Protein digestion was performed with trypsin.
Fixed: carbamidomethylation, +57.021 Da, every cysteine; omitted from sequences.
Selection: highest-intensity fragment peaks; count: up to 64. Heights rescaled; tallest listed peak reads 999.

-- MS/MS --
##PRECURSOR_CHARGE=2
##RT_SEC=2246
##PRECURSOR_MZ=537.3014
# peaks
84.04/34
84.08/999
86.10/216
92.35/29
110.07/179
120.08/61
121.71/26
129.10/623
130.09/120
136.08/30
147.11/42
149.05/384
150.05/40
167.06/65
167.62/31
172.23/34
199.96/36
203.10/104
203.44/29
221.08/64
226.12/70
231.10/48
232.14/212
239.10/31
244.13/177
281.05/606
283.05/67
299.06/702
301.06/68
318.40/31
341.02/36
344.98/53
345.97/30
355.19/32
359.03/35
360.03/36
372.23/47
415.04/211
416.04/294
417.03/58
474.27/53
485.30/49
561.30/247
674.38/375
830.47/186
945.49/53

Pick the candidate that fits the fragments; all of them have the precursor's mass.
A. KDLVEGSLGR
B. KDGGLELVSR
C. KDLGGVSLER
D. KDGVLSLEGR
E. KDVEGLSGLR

Answer D: KDGVLSLEGR. Matched b and y fragment ions: 4 for A, 3 for B, 3 for C, 6 for D and 3 for E.

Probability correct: 0.99
Matched peaks: 232.14 -> y2 | 474.27 -> y4 | 561.30 -> y5 | 674.38 -> y6 | 830.47 -> y8 | 244.13 -> b2 | 226.12 -> b2-H2O | 84.04 -> imm(E-H2O) | 84.08 -> imm(K-NH3) | 86.10 -> imm(L/I)